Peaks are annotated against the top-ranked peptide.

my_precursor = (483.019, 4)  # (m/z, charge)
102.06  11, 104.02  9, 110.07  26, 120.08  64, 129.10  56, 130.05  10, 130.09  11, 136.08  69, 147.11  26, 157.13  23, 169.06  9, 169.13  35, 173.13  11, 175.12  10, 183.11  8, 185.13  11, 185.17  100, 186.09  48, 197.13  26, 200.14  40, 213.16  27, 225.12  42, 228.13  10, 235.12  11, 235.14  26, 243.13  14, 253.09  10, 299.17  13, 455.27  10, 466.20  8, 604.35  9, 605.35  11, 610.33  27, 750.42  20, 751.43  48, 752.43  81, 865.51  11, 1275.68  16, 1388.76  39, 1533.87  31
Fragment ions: 102.06 is a1 | 110.07 is Imm-H | 129.10 is y1-H2O | 130.05 is b1 | 130.09 is y1-NH3 | 147.11 is y1 | 225.12 is b2-H2O | 243.13 is b2 | 299.17 is int LAN | 610.33 is y5 | 751.43 is y13++ | 1275.68 is y11 | 1388.76 is y12
Sequence: [+42.0106]-SLANIIDHTALKPHTQK
Reliability: high, 90%
Chemical formula: C85H141N25O26
Explained intensity: 32%
Cleavages seen: 7 of 16
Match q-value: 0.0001
Protein: Deoxyribose-phosphate aldolase (deoC, P39121)
Protein positions: 2-18
Protein's organism: Bacillus subtilis
Residues whose order the peaks leave open: A3-N4, D7-K12, P13-Q16

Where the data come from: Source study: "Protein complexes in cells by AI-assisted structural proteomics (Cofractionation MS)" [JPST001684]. The sample was prepared from Bacillus subtilis subsp. subtilis str. 168. Enzymatic digestion was performed using trypsin. Instrument: Q Exactive.